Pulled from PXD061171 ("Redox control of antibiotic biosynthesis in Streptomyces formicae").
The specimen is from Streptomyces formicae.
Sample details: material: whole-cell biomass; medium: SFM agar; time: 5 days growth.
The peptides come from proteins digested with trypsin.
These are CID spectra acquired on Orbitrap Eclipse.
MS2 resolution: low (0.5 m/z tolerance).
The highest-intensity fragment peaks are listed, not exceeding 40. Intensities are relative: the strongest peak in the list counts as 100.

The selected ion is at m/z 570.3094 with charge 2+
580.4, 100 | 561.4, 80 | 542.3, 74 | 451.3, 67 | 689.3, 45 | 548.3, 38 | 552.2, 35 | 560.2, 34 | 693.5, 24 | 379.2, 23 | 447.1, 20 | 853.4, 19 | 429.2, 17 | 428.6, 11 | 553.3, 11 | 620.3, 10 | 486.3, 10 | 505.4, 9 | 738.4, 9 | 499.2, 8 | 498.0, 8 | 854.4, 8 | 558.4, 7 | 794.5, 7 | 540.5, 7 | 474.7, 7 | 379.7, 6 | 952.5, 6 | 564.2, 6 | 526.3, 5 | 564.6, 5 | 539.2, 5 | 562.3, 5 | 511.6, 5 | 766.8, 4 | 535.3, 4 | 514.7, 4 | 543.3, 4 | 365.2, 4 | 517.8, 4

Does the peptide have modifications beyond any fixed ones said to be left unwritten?
Yes. On the peptide: acetylation on the N-terminus and a TMTpro tag on K7.

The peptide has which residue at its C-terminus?
Lysine, K.

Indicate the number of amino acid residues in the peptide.
7 residues in total.

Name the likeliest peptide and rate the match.
[Acetyl]-SDTTLEK[TMTpro]
Chance of being right: 99%

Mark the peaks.
y2+ = 580.4; parent-H2O++ = 561.4; b5-H2O+ = 542.3; y1+ = 451.3; b6+ = 689.3; b5+ = 560.2; y3+ = 693.5; b4+ = 447.1; b4-H2O+ = 429.2; y4+ = 794.5

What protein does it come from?
Succinate dehydrogenase hydrophobic membrane anchor protein (KY5_4960c, A0A291QEI7), residues 2 to 8.

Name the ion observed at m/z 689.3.
Identity of m/z 689.3: b6+ - the first 6 residues (SDTTLE), charge 1+.